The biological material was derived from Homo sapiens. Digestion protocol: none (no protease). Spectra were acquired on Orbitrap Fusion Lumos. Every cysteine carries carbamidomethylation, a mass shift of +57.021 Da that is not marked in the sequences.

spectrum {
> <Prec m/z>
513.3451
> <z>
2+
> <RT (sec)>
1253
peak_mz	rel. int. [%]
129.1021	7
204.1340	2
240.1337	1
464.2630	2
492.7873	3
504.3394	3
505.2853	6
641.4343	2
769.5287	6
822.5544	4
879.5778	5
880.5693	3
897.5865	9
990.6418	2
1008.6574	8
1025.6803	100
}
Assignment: KQKKPLVGK - near certain
Modified residues: none | Calculated mass: 1024.6757 Da | Share of listed intensity explained: 85% | Bonds covered: 5 of 8 | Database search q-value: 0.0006 | Protein match: Large ribosomal subunit protein uL4 (RPL4, P36578) | Taxon: Homo sapiens | Neutral mass: 1024.676 Da | Residues whose order the peaks leave open: K4-V7
Peak annotations: 1025.6803 is p, 897.5865 is y(8), 129.1021 is y(1)-H2O, 769.5287 is y(7), 879.5778 is b(8), 822.5544 is b(7), 504.3394 is p-H2O(2+), 204.1340 is y(2), 641.4343 is y(6), 240.1337 is b(2)-NH3